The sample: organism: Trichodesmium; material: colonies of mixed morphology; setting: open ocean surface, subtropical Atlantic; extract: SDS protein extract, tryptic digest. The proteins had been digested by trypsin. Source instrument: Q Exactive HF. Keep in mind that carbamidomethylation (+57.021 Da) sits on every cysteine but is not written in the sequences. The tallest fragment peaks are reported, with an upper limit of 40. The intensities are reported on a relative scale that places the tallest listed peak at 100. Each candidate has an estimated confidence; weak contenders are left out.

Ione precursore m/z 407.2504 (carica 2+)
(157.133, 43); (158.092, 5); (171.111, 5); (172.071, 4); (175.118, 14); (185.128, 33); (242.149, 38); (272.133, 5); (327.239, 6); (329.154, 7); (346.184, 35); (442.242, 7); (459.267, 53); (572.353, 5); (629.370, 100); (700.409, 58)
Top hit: LAGLIGNR, speculative; or LAGILGNR, speculative; or IAGLIGNR, speculative
Peak identities for the leading candidate:
(157.133, 43) (a2); (158.092, 5) (y1-NH3); (171.111, 5) (int(GL)); (172.071, 4) (int(GN)); (175.118, 14) (y1); (185.128, 33) (b2); (242.149, 38) (b3); (272.133, 5) (y2-NH3); (327.239, 6) (unassigned); (329.154, 7) (y3-NH3); (346.184, 35) (y3); (442.242, 7) (y4-NH3); (459.267, 53) (y4); (572.353, 5) (y5); (629.370, 100) (y6); (700.409, 58) (y7)